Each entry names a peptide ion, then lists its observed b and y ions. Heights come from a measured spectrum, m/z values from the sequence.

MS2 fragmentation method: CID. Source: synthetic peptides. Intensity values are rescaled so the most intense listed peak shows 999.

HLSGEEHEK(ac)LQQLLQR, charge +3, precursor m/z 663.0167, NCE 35
> 251.15;160 = b2+
> 262.63;20 = b5++
> 265.18;10 = y4++
> 303.18;50 = y2+
> 329.21;10 = y5++
> 338.18;20 = b3+
> 393.24;10 = y6++
> 395.20;60 = b4+
> 416.26;90 = y3+
> 449.78;10 = y7++
> 460.20;30 = b8++
> 524.25;80 = b5+
> 529.35;90 = y4+
> 534.83;30 = y8++
> 545.25;170 = b9++
> 599.35;110 = y9++
> 601.79;90 = b10++
> 653.29;440 = b6+
> 657.40;100 = y5+
> 665.82;10 = b11++
> 667.88;10 = y10++
> 729.85;110 = b12++
> 732.40;110 = y11++
> 785.46;180 = y6+
> 786.39;150 = b13++
> 790.35;80 = b7+
> 796.92;20 = y12++
> 825.43;150 = y13++
> 842.94;50 = b14++
> 868.95;999 = y14++
> 898.55;110 = y7+
> 906.97;70 = b15++
> 919.39;50 = b8+
> 925.49;340 = y15++
> 1068.65;70 = y8+
> 1089.50;10 = b9+
> 1197.69;60 = y9+
> 1202.58;20 = b10+

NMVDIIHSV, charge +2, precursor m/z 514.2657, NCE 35
> 205.12;40 = y2+
> 246.09;350 = b2+
> 342.18;150 = y3+
> 345.16;380 = b3+
> 391.72;10 = y7++
> 412.21;80 = b7++
> 455.26;340 = y4+
> 457.24;60 = y8++
> 460.19;50 = b4+
> 568.35;80 = y5+
> 573.27;90 = b5+
> 683.37;659 = y6+
> 686.35;80 = b6+
> 782.44;999 = y7+
> 823.41;40 = b7+
> 910.45;30 = b8+

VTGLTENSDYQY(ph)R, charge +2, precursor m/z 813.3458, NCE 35
> 258.14;30 = b3+
> 371.23;140 = b4+
> 418.15;280 = y2+
> 456.17;30 = y6++
> 472.28;50 = b5+
> 513.19;40 = y7++
> 546.21;270 = y3+
> 577.71;30 = y8++
> 601.32;160 = b6+
> 628.23;220 = y9++
> 684.78;160 = y10++
> 709.27;529 = y4+
> 713.29;669 = y11++
> 715.36;180 = b7+
> 763.81;619 = y12++
> 802.39;50 = b8+
> 824.30;290 = y5+
> 911.33;699 = y6+
> 917.42;230 = b9+
> 1025.37;929 = y7+
> 1080.48;130 = b10+
> 1154.42;410 = y8+
> 1208.54;110 = b11+
> 1255.46;999 = y9+
> 1368.55;30 = y10+
> 1425.57;100 = y11+
> 1451.57;60 = b12+

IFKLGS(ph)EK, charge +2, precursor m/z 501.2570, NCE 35
> 147.11;30 = y1+
> 261.16;400 = b2+
> 276.16;180 = y2+
> 280.18;20 = b5++
> 371.18;180 = y6++
> 389.25;160 = b3+
> 428.20;40 = b7++
> 443.15;440 = y3+
> 444.71;430 = y7++
> 559.36;140 = b5+
> 613.26;519 = y5+
> 726.36;30 = b6+
> 741.35;999 = y6+
> 855.40;60 = b7+
> 888.42;150 = y7+

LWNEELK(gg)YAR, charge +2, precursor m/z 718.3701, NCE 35
> 246.16;120 = y2+
> 300.17;280 = b2+
> 382.72;10 = y5++
> 409.22;619 = y3+
> 414.21;100 = b3+
> 447.25;20 = y6++
> 511.77;50 = y7++
> 514.26;50 = b7++
> 543.26;120 = b4+
> 568.79;569 = y8++
> 595.80;80 = b8++
> 631.31;70 = b9++
> 651.36;599 = y4+
> 661.83;949 = y9++
> 672.30;210 = b5+
> 764.44;340 = y5+
> 785.38;110 = b6+
> 893.48;390 = y6+
> 1022.53;370 = y7+
> 1027.52;340 = b7+
> 1136.57;999 = y8+
> 1190.58;160 = b8+
> 1261.62;190 = b9+

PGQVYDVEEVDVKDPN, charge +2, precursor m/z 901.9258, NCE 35
> 283.14;40 = b3+
> 345.14;80 = y3+
> 382.21;70 = b4+
> 458.22;70 = y8++
> 473.24;200 = y4+
> 545.27;70 = b5+
> 572.30;220 = y5+
> 660.30;200 = b6+
> 687.33;200 = y6+
> 729.86;20 = b13++
> 759.37;100 = b7+
> 760.86;20 = y13++
> 786.40;210 = y7+
> 787.37;999 = b14++
> 835.90;100 = b15++
> 853.40;70 = y15++
> 888.41;70 = b8+
> 915.44;70 = y8+
> 1017.45;140 = b9+
> 1044.48;150 = y9+
> 1116.52;280 = b10+
> 1143.55;160 = y10+
> 1231.55;390 = b11+
> 1258.58;120 = y11+
> 1330.62;260 = b12+
> 1421.64;130 = y12+
> 1458.71;120 = b13+
> 1520.71;40 = y13+
> 1573.74;529 = b14+